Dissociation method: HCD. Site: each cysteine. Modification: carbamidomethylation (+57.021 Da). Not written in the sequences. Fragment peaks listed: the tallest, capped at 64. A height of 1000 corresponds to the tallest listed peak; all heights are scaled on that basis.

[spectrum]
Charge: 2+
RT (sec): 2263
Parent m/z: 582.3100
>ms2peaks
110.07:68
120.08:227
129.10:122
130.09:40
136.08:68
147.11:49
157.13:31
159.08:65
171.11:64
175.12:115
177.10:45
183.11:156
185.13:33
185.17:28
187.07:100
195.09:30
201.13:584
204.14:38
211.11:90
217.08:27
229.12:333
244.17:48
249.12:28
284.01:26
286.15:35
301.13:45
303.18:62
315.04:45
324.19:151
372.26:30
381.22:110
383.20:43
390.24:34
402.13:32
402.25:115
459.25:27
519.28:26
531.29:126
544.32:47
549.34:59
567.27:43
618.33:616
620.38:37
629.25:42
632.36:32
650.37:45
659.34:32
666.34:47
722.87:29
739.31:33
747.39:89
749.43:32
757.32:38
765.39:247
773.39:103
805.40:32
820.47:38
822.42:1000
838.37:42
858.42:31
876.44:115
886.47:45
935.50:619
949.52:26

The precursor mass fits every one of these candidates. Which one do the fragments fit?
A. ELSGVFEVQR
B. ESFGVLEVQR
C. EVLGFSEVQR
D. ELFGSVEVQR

Final answer: C, EVLGFSEVQR.

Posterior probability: 99%
Peak annotations: [(822.42, "y7"), (935.50, "y8"), (618.33, "y5"), (201.13, "a2"), (229.12, "b2"), (765.39, "y6"), (120.08, "imm. F"), (324.19, "b3-H2O"), (531.29, "y4"), (402.25, "y3"), (175.12, "y1"), (381.22, "b4-H2O"), (211.11, "b2-H2O"), (747.39, "y6-H2O"), (171.11, "internal LG"), (303.18, "y2"), (383.20, "y6 2+"), (805.40, "y7-NH3"), (459.25, "y8-H2O 2+"), (217.08, "internal SE")]